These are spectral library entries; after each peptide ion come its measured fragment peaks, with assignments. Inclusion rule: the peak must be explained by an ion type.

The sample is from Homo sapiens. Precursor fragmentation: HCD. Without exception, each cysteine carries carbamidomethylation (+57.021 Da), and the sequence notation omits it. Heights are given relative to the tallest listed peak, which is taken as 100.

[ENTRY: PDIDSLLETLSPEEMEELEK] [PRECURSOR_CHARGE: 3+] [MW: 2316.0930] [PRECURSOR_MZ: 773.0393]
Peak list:
102.0554 ... 12 = immonium E | 129.1025 ... 10 = y1-H2O | 130.0863 ... 7 = y1-NH3
147.1130 ... 10 = y1 | 185.0925 ... 7 = a2 | 195.0771 ... 7 = b2-H2O
199.1076 ... 8 = internal PE-CO | 201.1232 ... 8 = internal SL | 213.0869 ... 47 = b2
227.1027 ... 26 = internal PE | 243.1339 ... 11 = internal LE | 259.0927 ... 6 = internal EE
276.1550 ... 6 = y2 | 298.1752 ... 9 = a3 | 316.1489 ... 7 = internal IDS
326.1713 ... 21 = b3 | 356.1451 ... 11 = internal PEE | 389.2381 ... 6 = y3
441.1975 ... 58 = b4 | 518.2833 ... 8 = y4 | 528.2293 ... 8 = b5
567.2552 ... 84 = y9++ | 610.7693 ... 23 = y10++ | 613.3192 ... 7 = a6
623.3027 ... 25 = b6-H2O | 641.3143 ... 48 = b6 | 647.3237 ... 8 = y5
745.2710 ... 21 = internal PEEMEE | 754.3967 ... 26 = b7 | 778.3631 ... 8 = y6
883.4350 ... 25 = b8 | 907.4049 ... 20 = y7 | 966.4804 ... 40 = b9-H2O
984.4856 ... 21 = b9 | 1036.4449 ... 22 = y8 | 1133.5027 ... 100 = y9
1220.5386 ... 39 = y10
Conf.: very high

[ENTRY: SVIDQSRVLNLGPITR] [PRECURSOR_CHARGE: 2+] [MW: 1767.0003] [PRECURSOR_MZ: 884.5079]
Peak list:
158.0910 ... 2 = y1-NH3 | 159.1120 ... 7 = a2 | 175.1190 ... 22 = y1
187.1076 ... 12 = b2 | 259.1400 ... 6 = y2-NH3 | 276.1655 ... 3 = y2
300.1909 ... 1 = b3 | 469.2756 ... 6 = y4-NH3 | 486.3029 ... 3 = y4
526.2951 ... 3 = y5-NH3 | 543.3282 ... 10 = y5 | 569.8622 ... 1 = y10++
613.3769 ... 2 = y11++ | 656.4083 ... 5 = y6 | 668.3957 ... 6 = y12-H2O++
668.8893 ... 7 = y12-NH3++ | 677.4016 ... 100 = y12++ | 734.9135 ... 2 = y13++
753.4227 ... 2 = y7-NH3 | 770.4545 ... 7 = y7 | 786.4020 ... 5 = b7
791.4553 ... 2 = y14++ | 875.5032 ... 19 = precursor-H2O++ | 875.9953 ... 25 = precursor-NH3++
982.6051 ... 7 = y9 | 1112.6061 ... 2 = b10 | 1208.7019 ... 7 = y11-NH3
1225.6853 ... 7 = b11 | 1282.7085 ... 9 = b12 | 1451.8116 ... 2 = y13-NH3
1492.8564 ... 5 = b14 | 1564.8717 ... 2 = y14-NH3 | 1593.8870 ... 7 = b15
Conf.: very high

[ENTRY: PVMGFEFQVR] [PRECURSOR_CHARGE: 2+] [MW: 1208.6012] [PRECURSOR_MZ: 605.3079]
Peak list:
120.0813 ... 16 = immonium F | 169.1339 ... 88 = a2 | 175.1194 ... 27 = y1
197.1287 ... 44 = b2 | 549.3142 ... 15 = y4 | 678.3624 ... 17 = y5
825.4229 ... 6 = y6 | 882.4448 ... 47 = y7 | 1013.4891 ... 100 = y8
1112.5629 ... 19 = y9
Conf.: very high

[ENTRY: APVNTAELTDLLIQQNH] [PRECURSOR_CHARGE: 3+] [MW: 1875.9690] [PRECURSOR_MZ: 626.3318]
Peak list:
110.0719 ... 11 = immonium H | 156.0770 ... 23 = y1 | 197.1291 ... 8 = internal PV
217.0831 ... 10 = internal TD | 242.1498 ... 12 = internal IQ | 252.1097 ... 8 = y2-H2O
253.0935 ... 8 = y2-NH3 | 270.1198 ... 26 = y2 | 311.1729 ... 8 = internal PVN
320.1656 ... 7 = y5++ | 380.1665 ... 14 = y3-H2O | 381.1520 ... 28 = y3-NH3
398.1758 ... 20 = y3 | 483.2545 ... 10 = b5 | 508.2281 ... 30 = y4-H2O
509.2113 ... 64 = y4-NH3 | 526.2371 ... 30 = y4 | 554.2900 ... 11 = b6
612.2998 ... 12 = internal PVNTAE | 622.2949 ... 11 = y5-NH3 | 639.3217 ... 100 = y5
666.3157 ... 10 = b7-NH3 | 683.3371 ... 45 = b7 | 735.3806 ... 7 = y6-NH3
752.4090 ... 39 = y6 | 779.3936 ... 11 = b8-NH3 | 796.4125 ... 41 = b8
796.9017 ... 13 = y14-NH3++ | 865.4966 ... 7 = y7 | 879.4650 ... 9 = b9-H2O
980.5206 ... 8 = y8 | 994.4843 ... 13 = b10-H2O | 1012.4954 ... 93 = b10
1107.5782 ... 10 = b11-H2O | 1108.5653 ... 9 = b11-NH3 | 1125.5795 ... 17 = b11
Conf.: very high